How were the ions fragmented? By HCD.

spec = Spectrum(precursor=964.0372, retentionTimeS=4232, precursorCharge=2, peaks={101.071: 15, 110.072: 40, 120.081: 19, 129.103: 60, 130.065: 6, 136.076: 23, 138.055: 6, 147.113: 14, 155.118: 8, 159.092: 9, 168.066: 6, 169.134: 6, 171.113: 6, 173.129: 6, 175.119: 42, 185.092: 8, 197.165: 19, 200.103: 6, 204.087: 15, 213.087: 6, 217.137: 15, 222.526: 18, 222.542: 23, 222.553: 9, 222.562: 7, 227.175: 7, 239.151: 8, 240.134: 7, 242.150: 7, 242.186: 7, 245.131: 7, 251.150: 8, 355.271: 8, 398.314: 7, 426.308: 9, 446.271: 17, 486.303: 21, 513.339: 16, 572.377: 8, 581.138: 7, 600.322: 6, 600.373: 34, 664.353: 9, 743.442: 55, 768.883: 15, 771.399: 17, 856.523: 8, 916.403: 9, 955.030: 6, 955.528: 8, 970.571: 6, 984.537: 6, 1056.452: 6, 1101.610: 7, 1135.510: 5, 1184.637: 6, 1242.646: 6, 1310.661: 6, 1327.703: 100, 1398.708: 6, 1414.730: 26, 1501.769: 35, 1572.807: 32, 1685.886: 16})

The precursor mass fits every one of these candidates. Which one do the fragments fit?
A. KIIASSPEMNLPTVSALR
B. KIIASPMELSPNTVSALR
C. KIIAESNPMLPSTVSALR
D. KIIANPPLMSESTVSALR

Candidate A.

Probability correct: 99%
Ions assigned: 175.119 (y1) | 185.092 (SP internal) | 227.175 (II internal) | 242.186 (b2) | 355.271 (b3) | 398.314 (a4) | 426.308 (b4) | 446.271 (y4) | 513.339 (b5) | 572.377 (a6) | 600.373 (b6) | 664.353 (y12++) | 743.442 (y7) | 856.523 (y8) | 955.030 (p-H2O++) | 955.528 (p-NH3++) | 970.571 (y9) | 1101.610 (y10) | 1184.637 (b11) | 1327.703 (y12) | 1414.730 (y13) | 1501.769 (y14) | 1572.807 (y15) | 1685.886 (y16)